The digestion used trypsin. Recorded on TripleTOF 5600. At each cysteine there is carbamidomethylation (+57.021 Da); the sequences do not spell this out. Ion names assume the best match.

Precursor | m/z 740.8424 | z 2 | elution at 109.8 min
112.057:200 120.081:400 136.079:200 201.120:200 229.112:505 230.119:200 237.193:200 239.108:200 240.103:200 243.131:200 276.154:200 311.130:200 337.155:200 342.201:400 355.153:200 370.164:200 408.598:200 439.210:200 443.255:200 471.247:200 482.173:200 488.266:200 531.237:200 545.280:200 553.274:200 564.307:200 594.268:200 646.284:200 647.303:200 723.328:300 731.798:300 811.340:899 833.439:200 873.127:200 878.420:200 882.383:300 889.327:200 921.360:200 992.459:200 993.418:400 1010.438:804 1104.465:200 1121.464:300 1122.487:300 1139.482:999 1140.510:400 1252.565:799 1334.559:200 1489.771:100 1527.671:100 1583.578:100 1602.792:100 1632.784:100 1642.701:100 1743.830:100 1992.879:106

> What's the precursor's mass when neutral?
Neutral mass = 2 × (m/z − 1.00728) = 1479.670 Da.

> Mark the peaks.
276.154,y2 +EK
811.340,y6
882.383,y7 +A
1010.438,y8 +Q
1139.482,y9 +E
1252.565,y10 +I
342.201,b3 +N(+0.98)LI
471.247,b4 +E
1334.559,b11
993.418,y8-NH3
1121.464,y9-H2O
201.120,a2
243.131,internal IE

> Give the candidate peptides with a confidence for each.
N(+0.98)LIEQAEQDYEK - 95%

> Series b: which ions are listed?
b3, b4 and b11.

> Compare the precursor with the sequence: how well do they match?
The mass error is -1.8 ppm, as the calculated m/z is 740.8437.

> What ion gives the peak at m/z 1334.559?
Peak m/z 1334.559 -> b11: the first 11 residues (NLIEQAEQDYE), charge 1+.